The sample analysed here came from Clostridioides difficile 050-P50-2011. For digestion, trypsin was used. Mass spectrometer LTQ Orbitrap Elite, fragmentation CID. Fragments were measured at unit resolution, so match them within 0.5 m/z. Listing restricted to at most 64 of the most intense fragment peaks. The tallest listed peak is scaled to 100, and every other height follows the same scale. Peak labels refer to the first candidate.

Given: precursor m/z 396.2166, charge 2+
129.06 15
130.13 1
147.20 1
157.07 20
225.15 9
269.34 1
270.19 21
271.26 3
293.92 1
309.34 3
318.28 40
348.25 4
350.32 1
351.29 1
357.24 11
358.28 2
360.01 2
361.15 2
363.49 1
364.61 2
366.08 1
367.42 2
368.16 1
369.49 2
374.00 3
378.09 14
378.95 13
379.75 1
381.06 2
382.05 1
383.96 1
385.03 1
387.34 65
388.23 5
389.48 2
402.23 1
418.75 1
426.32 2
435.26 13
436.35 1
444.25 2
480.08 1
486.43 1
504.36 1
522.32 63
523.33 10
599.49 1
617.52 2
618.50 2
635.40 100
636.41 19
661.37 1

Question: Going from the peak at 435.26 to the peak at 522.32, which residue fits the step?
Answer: The interval measures 87.06 and matches serine (S), residue mass 87.03.

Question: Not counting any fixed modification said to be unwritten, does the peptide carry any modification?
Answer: No.

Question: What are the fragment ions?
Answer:
m/z 348.25: y3
m/z 435.26: y4
m/z 522.32: y5
m/z 635.40: y6
m/z 318.28: y6++
m/z 157.07: b2
m/z 270.19: b3
m/z 357.24: b4
m/z 309.34: y6-H2O++
m/z 426.32: b5-H2O
m/z 129.06: a2 or y1-H2O
m/z 387.34: precursor-H2O++
m/z 358.28: b4 M+1
m/z 436.35: y4 M+1
m/z 523.33: y5 M+1
m/z 636.41: y6 M+1

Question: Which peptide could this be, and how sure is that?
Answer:
* GVLSSSNK, probability 99%

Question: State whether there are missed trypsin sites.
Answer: The peptide contains none.